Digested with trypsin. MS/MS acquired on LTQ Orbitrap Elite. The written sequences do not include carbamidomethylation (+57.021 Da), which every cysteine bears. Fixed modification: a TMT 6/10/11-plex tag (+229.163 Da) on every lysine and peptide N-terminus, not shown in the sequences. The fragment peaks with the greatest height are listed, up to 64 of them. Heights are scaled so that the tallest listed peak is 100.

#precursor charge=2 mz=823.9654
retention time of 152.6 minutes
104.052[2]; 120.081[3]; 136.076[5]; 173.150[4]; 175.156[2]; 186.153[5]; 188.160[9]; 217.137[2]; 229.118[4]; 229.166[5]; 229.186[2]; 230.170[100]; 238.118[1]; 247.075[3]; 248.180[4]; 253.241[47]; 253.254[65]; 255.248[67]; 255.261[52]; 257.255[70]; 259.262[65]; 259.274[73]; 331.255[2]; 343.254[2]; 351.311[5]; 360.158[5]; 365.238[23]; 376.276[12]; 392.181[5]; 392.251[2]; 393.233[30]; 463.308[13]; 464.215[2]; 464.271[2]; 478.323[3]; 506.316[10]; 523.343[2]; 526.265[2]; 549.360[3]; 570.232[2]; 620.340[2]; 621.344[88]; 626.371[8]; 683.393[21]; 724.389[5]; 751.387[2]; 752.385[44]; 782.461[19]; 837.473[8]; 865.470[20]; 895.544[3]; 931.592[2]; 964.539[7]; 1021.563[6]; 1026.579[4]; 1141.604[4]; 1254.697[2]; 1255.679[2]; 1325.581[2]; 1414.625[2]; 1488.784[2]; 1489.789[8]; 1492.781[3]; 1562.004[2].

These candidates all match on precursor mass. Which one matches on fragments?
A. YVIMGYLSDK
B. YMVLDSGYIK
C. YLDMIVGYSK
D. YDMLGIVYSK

The answer is C. Count of matched b and y ions: 3 for A, 3 for B, 16 for C and 8 for D.

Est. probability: 0.99
Peak labels: {"cleaved tag": 230.170, "b3": 621.344, "b4": 752.385, "b1": 393.233, "a1": 365.238, "y4": 683.393, "b5": 865.470, "y5": 782.461, "y2": 463.308, "y1": 376.276, "b2": 506.316, "y3": 626.371, "a5": 837.473, "b6": 964.539, "b7": 1021.563, "a4": 724.389, "immonium Y": 136.076, "internal LDM": 360.158, "y8": 1141.604, "y7": 1026.579, "a2": 478.323, "y6": 895.544, "immonium M": 104.052, "y9": 1254.697}